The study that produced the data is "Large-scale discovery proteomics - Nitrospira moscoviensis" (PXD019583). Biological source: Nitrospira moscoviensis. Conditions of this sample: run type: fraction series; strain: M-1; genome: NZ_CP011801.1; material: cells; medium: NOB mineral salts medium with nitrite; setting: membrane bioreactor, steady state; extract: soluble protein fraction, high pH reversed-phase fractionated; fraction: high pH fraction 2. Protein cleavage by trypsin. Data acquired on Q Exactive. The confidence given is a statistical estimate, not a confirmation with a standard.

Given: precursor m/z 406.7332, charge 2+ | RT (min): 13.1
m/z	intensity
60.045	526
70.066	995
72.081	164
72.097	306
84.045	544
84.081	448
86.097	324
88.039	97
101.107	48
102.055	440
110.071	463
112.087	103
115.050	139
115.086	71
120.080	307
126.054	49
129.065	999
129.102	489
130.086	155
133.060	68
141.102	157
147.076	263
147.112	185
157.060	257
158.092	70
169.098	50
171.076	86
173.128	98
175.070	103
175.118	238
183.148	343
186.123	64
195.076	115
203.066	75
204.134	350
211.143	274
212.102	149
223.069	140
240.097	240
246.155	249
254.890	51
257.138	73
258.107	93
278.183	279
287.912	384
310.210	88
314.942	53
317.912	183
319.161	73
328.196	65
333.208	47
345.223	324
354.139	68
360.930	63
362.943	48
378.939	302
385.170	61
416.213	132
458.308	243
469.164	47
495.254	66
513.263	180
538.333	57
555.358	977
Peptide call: EQPLVAR, 98%
Mods: none | Monoisotopic mass: 811.4552 Da | Bonds covered: 5 of 6 | Precursor neutral mass: 811.452 Da
Fragment matches: 175.118 = y1, 246.155 = y2, 345.223 = y3, 458.308 = y4, 555.358 = y5, 278.183 = y5++, 258.107 = b2, 158.092 = y1-NH3, 328.196 = y3-NH3, 538.333 = y5-NH3, 240.097 = b2-H2O, 102.055 = a1, 310.210 = internal-PLV, 70.066 = P immonium, 72.081 = V immonium, 84.045 = E-H2O immonium, 86.097 = L/I immonium, 112.087 = R-NH3 immonium